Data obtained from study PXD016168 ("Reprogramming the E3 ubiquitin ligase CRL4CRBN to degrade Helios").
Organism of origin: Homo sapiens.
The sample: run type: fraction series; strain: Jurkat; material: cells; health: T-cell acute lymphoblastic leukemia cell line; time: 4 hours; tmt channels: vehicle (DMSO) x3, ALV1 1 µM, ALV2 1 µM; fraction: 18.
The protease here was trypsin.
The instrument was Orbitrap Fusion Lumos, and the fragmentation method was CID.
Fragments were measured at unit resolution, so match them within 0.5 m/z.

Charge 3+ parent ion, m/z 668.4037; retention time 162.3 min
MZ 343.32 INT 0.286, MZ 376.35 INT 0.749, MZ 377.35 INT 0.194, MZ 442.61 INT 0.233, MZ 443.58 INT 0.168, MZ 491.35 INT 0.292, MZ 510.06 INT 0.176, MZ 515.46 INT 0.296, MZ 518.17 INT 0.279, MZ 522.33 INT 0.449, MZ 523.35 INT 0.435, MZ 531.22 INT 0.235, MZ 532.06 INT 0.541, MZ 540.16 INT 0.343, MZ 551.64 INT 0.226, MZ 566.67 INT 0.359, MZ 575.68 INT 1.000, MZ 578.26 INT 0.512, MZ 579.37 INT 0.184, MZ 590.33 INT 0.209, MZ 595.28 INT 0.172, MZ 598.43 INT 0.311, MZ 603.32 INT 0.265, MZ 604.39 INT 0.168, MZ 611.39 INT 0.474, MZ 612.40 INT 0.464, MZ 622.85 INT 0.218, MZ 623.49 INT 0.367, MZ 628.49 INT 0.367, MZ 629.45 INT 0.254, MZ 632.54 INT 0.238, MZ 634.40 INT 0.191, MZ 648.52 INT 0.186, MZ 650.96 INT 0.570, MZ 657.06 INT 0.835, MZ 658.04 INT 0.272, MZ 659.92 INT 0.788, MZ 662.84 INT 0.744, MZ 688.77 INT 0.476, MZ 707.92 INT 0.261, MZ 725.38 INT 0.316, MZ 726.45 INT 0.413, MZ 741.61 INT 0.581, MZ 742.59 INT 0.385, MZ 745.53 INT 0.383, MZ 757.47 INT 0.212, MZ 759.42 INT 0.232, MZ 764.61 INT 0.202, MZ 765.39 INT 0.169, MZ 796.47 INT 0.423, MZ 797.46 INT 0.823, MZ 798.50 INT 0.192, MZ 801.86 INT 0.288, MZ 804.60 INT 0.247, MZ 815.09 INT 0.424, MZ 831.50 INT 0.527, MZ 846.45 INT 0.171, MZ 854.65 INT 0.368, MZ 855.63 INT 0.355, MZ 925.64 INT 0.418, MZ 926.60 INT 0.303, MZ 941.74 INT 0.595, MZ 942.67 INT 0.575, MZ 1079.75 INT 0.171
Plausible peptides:
  [+229.1629]-LPTGAQQHSILLLLNR, probability 0.99
Mods: a TMT 6/10/11-plex tag on the N-terminus
Molecular formula: C87[13C]4H156N25[15N]O24
Theoretical neutral mass: 2002.1890 Da
Error: +0.1 ppm
Bonds covered: 11 of 15
Protein match: General transcription factor 3C polypeptide 1 (GTF3C1, Q12789)
Taxon: Homo sapiens
Order not fixed by the main ion series: T3-G4, A5-Q6, L14-R16
Fragment matches:
515.46 → y4
628.49 → y5
741.61 → y6
854.65 → y7
941.74 → y8
540.16 → y9++
522.33 → y14+++
343.32 → b1
598.43 → b4
797.46 → b6
925.64 → b7
532.06 → b8++
575.68 → b9++
688.77 → b11++
801.86 → b13++
662.84 → prec-H2O+++
798.50 → b6 isotope
926.60 → b7 isotope